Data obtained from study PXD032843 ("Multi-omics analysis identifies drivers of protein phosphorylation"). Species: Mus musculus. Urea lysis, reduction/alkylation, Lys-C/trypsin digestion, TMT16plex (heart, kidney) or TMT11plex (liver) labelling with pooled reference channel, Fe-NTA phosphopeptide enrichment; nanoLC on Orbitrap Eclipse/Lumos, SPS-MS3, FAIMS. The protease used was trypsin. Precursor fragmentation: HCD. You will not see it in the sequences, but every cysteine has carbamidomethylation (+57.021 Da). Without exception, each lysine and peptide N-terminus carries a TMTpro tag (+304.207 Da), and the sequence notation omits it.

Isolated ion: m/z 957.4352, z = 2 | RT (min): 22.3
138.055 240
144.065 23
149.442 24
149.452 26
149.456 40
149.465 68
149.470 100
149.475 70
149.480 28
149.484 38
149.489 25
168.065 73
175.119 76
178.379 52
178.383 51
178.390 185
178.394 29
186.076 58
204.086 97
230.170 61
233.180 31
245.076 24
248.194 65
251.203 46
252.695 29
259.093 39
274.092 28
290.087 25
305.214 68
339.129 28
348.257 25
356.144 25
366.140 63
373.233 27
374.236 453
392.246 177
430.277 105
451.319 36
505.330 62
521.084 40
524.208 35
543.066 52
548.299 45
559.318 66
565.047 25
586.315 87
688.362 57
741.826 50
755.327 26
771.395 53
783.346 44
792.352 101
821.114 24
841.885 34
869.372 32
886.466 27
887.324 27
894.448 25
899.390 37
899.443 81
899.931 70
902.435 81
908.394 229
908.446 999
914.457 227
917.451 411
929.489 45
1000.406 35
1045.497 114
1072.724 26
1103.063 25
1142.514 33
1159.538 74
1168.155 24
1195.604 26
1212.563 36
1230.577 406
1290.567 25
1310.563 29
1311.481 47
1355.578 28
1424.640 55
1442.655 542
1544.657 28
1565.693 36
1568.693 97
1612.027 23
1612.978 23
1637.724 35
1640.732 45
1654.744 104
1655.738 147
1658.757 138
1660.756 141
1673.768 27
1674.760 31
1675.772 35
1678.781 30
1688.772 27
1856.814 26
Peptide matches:
* S[Phospho]PDANMPEEEGVVR | firm
Modified residues: phosphorylation on S1 | Elemental formula: C70[13C]7H126N19[15N]2O31PS | Precursor error: -0.2 ppm | Matched intensity: 39% | Bonds covered: 9 of 13 | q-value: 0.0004 | Precursor neutral mass: 1912.856 Da
Ions assigned:
y1	175.119
tag ion	305.214
internal PEE	356.144
y4	430.277
y5	559.318
b3-98	586.315
y6	688.362
b4	755.327
b5-98	771.395
b5	869.372
b6-98	902.435
prec-98^2+	908.446
y8	914.457
b6	1000.406
y9	1045.497
y10-17	1142.514
y10	1159.538
y11-18	1212.563
y11	1230.577
y13-18	1424.640
y13	1442.655